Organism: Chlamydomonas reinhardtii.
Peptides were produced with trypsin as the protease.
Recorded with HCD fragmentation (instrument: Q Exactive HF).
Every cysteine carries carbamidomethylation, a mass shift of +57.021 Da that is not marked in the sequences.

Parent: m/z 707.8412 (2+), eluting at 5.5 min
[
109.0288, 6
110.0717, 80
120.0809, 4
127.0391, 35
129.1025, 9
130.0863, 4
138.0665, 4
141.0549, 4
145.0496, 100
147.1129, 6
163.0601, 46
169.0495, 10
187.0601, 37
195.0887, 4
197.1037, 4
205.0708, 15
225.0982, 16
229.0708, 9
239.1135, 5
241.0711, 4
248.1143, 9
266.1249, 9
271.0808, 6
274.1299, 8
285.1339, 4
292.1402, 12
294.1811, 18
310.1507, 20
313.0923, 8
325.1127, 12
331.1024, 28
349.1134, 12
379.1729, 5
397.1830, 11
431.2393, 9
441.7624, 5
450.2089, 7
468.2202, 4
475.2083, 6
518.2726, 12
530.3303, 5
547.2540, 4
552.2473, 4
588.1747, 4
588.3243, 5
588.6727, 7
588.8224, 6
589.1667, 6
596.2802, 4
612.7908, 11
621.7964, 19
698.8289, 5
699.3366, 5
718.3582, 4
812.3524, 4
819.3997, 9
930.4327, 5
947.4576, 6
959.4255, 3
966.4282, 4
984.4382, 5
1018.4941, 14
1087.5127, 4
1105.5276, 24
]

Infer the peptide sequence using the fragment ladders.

Precursor record: m/z 707.8412 | charge 2+ | neutral mass 1413.668 Da.

y series, read from the C-terminus, starting from water plus a proton (19.018):
y1 147.1129: +128.0951 = K
y2 294.1811: +147.0682 = F
y3 431.2393: +137.0582 = H
y4 518.2726: +87.0333 = S
y6 718.3582: +200.0856 = a gap that could be A + E
y7 819.3997: +101.0415 = T
y8 947.4576: +128.0579 = Q
y9 1018.4941: +71.0365 = A
y10 1105.5276: +87.0335 = S
From: last y ion; to: whole peptide (MH+); difference: 309.15 = a gap, left open

With a proton (1.007) as the starting point, the b ladder from the N-terminus reads:
b 310.1507: +309.1434 = a gap, left open
b 397.1830: +87.0323 = S
b 468.2202: +71.0372 = A
b 596.2802: +128.0600 = Q
b 984.4382: +388.1580 = a gap, left open
Last b -> MH+ - H2O (whole peptide): 412.23 = a gap, left open

These steps get as far as [gap 309.1434]SAQT[gap 200.0856]SHFK, leaving the gaps open.

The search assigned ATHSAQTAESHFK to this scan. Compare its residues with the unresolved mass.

Gap 309.1434 -> ATH (309.144)
Gap 200.0856 -> AE (200.080)
Whole peptide: calculated 1413.664 Da, measured 1413.668.

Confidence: 99%
Assigned peaks:
m/z 147.1129: y1
m/z 294.1811: y2
m/z 431.2393: y3
m/z 518.2726: y4
m/z 718.3582: y6
m/z 819.3997: y7
m/z 947.4576: y8
m/z 1018.4941: y9
m/z 1105.5276: y10
m/z 621.7964: y11²⁺
m/z 310.1507: b3
m/z 397.1830: b4
m/z 468.2202: b5
m/z 596.2802: b6
m/z 984.4382: b10
m/z 129.1025: y1-H2O
m/z 130.0863: y1-NH3
m/z 930.4327: y8-NH3
m/z 1087.5127: y10-H2O
m/z 612.7908: y11-H2O²⁺
m/z 292.1402: b3-H2O
m/z 379.1729: b4-H2O
m/z 450.2089: b5-H2O
m/z 966.4282: b10-H2O
m/z 552.2473: b11-H2O²⁺
m/z 698.8289: p-H2O²⁺
m/z 197.1037: int(HS-CO)
m/z 225.0982: int(HS)
m/z 239.1135: int(TH)
m/z 285.1339: int(HF)
m/z 110.0717: immonium H
m/z 120.0809: immonium F
m/z 699.3366: p-H2O²⁺ 13C